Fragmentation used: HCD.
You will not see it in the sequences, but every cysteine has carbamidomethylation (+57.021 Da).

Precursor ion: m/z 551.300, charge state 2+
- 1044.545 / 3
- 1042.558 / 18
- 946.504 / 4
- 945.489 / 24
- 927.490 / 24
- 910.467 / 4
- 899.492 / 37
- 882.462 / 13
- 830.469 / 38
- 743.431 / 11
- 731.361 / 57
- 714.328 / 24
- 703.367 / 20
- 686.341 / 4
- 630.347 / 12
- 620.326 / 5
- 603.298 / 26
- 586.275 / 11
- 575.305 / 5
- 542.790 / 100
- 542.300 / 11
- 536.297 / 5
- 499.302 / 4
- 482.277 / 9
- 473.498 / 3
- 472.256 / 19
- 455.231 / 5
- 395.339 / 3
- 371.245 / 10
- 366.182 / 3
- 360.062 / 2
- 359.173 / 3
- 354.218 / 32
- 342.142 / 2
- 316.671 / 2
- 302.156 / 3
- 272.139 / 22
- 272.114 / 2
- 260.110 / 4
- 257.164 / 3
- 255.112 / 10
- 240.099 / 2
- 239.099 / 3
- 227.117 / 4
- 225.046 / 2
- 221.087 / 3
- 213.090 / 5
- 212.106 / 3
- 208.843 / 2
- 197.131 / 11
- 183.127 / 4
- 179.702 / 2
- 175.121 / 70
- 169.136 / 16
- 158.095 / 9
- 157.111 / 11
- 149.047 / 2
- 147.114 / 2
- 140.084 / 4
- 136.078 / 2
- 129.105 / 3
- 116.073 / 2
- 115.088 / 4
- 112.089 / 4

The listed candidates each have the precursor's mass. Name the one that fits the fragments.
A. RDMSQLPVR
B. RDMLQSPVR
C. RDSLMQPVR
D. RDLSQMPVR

RDSLMQPVR, candidate C. How many b and y ions does each candidate match? 8 for A, 8 for B, 14 for C and 10 for D.

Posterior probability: 0.99
Peak annotations: y1 +R (175.121); y3 +PV (371.245); y4 +Q (499.302); y5 +M (630.347); y6 +L (743.431); y7 +S (830.469); y8 +D (945.489); b2 +RD (272.139); b3 +S (359.173); b4 +L (472.256); b5 +M (603.298); b5^2+ (302.156); b6 +Q (731.361); b6^2+ (366.182); b8 +PV (927.490); y1-H2O (157.111); y1-NH3 (158.095); y2-NH3 (257.164); y3-NH3 (354.218); y4-NH3 (482.277); b2-NH3 (255.112); b3-NH3 (342.142); b4-NH3 (455.231); b5-NH3 (586.275); b6-NH3 (714.328); b8-NH3 (910.467); a5 (575.305); a6 (703.367); a8 (899.492); precursor-H2O^2+ (542.300); precursor-NH3^2+ (542.790); internal PV-CO (169.136); internal PV (197.131); internal MQ (260.110); imm R-NH3 (112.089)